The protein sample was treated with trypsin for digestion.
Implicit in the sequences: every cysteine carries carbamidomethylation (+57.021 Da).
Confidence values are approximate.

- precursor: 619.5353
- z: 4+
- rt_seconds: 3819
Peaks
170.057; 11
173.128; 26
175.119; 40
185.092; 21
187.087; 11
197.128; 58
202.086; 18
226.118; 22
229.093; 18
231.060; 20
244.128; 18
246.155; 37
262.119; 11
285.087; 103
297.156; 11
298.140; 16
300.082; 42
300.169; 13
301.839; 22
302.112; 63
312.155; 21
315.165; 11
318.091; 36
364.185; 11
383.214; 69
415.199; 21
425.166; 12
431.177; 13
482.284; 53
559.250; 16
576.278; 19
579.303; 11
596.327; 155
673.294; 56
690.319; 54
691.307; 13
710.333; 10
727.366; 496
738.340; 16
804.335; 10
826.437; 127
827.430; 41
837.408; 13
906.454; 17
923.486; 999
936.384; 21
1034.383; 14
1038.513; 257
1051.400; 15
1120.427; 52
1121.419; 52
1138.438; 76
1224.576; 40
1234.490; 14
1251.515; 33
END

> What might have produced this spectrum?
DKAFNNMDDSLWDPVMNVHAR (confidence 0.99)

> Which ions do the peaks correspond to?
{"y(8)": 923.486, "y(6)": 727.366, "y(9)": 1038.513, "y(5)": 596.327, "y(7)": 826.437, "b(10)": 1138.438, "y(3)": 383.214, "internal WD": 302.112, "internal PV": 197.128, "b(6)-NH3": 673.294, "b(6)": 690.319, "y(4)": 482.284, "b(10)-NH3": 1121.419, "b(10)-H2O": 1120.427, "internal DDS-H2O": 300.082, "y(1)": 175.119, "y(2)": 246.155, "internal DDS": 318.091, "b(11)": 1251.515, "b(2)-H2O": 226.118, "internal LWD": 415.199, "b(8)": 936.384, "internal DPV": 312.155, "internal DD": 231.060, "b(5)": 576.278, "b(2)": 244.128, "internal NN": 229.093, "y(8)-NH3": 906.454, "b(3)-NH3": 298.140, "b(5)-NH3": 559.250, "b(9)": 1051.400, "b(11)-NH3": 1234.490, "b(9)-NH3": 1034.383, "internal LW": 300.169, "internal DDSL": 431.177, "b(3)-H2O": 297.156, "y(6)++": 364.185, "b(3)": 315.165, "y(5)-NH3": 579.303, "internal FN": 262.119, "b(7)-NH3": 804.335, "y(6)-NH3": 710.333}

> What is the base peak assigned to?
The peak at m/z 923.486 is assigned to y(8), which represents the last 8 residues (PVMNVHAR), charge 1+.

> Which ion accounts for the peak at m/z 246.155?
m/z 246.155 corresponds to y(2), i.e. the last 2 residues (AR), charge 1+.

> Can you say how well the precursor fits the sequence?
Error in ppm: +0.6 (calculated m/z 619.5350).